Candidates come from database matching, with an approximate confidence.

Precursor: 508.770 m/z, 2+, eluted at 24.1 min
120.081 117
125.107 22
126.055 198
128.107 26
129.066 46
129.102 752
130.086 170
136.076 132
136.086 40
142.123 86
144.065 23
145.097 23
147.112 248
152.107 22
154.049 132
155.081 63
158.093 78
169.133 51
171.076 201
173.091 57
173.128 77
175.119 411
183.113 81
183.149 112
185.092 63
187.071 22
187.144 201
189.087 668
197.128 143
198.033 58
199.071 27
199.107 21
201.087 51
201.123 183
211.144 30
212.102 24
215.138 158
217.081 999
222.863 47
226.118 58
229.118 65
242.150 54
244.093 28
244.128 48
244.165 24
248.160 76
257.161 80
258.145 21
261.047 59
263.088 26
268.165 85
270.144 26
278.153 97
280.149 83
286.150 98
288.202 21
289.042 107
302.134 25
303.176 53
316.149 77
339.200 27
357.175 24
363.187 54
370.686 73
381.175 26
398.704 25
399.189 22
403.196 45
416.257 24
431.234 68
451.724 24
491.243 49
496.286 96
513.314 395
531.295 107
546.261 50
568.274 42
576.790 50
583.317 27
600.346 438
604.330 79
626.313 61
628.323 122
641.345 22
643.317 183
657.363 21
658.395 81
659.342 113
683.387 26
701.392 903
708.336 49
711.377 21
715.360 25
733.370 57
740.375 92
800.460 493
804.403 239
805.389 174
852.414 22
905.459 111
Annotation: 217.081 = b2 | 701.392 = y6 | 189.087 = a2 | 800.460 = y7 | 600.346 = y5 | 175.119 = y1 | 513.314 = y4 | 201.123 = internal VT | 183.149 = internal PI-CO | 286.150 = y2-NH3 | 496.286 = y4-NH3 | 183.113 = internal VT-H2O | 257.161 = y4++ | 158.093 = y1-NH3 | 173.128 = internal VT-CO | 316.149 = b3 | 229.118 = internal EV | 185.092 = internal SP | 242.150 = internal IQ | 303.176 = y2 | 211.144 = internal PI | 583.317 = y5-NH3 | 339.200 = internal PIQ | 199.071 = b2-H2O | 683.387 = y6-H2O | 416.257 = y3 | 399.189 = b4-H2O
Best hit: SEVTSPIQR (prob. 99%)
Modified residues: none
Molecular formula: C42H73N13O16
Calculated monoisotopic mass: 1015.5298 Da
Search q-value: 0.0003
From protein: Pleckstrin homology domain containing, family A member 5 (Plekha5, E9Q6H8)
Position in protein: 570-578
Protein's organism: Mus musculus
Neutral mass: 1015.525 Da

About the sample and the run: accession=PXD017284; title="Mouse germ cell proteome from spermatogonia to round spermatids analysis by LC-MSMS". The specimen is from Mus musculus. Recorded for this sample: material: male germ cells; time: round spermatids; fraction: fraction 1. The sample was digested using trypsin. Fragmentation was carried out by HCD, with Q Exactive HF as the instrument.